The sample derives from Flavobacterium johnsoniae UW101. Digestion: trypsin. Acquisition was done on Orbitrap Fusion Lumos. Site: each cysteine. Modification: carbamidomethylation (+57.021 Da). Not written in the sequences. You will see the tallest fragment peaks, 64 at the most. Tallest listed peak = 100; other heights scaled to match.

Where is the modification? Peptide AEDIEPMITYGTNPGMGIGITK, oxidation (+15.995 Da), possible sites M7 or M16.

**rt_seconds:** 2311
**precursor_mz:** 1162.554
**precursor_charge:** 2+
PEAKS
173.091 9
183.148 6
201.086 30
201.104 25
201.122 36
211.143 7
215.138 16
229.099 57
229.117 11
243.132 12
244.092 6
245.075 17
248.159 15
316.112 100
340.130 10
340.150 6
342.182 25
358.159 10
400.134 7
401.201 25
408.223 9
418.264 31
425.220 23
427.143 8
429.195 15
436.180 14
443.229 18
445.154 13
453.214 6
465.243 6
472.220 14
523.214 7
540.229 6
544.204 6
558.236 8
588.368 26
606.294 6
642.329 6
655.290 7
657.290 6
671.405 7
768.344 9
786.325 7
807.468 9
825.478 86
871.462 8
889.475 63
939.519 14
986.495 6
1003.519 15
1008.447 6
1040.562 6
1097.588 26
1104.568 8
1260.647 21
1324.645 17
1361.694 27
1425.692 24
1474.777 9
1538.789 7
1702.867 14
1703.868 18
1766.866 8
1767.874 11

The observation of y9 at 889.475, y13 at 1324.645 and y14 at 1425.692 is consistent with M16 and inconsistent with M7. The modification is on M16: AEDIEPMITYGTNPGM(+15.99)GIGITK.

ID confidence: 99%
Peak assignments: 316.112 (b3) | 825.478 (y9-CH4SO) | 889.475 (y9) | 418.264 (y4) | 201.086 (b2) | 1361.694 (y14-CH4SO) | 1097.588 (y12-CH4SO) | 588.368 (y6) | 342.182 (internal-PMI) | 401.201 (a4) | 1425.692 (y14) | 1260.647 (y13-CH4SO) | 443.229 (internal-PMIT) | 1703.868 (y17-CH4SO isotope) | 1324.645 (y13) | 248.159 (y2) | 1003.519 (y10) | 429.195 (b4) | 939.519 (y10-CH4SO) | 472.220 (internal-PGM(+15.99)GI) | 1702.867 (y17-CH4SO) | 436.180 (internal-YGTN) | 1767.874 (y17 isotope) | 358.159 (internal-EDI) | 1474.777 (y15-CH4SO) | 173.091 (a2) | 871.462 (y9-H2O) | 1766.866 (y17) | 1104.568 (y11) | 558.236 (b5) | 671.405 (y7-CH4SO) | 655.290 (b6) | 1538.789 (y15) | 786.325 (b7) | 540.229 (b5-H2O) | 1040.562 (y11-CH4SO) | 986.495 (y10-NH3) | 340.150 (internal-EDI-H2O) | 606.294 (internal-PMITY)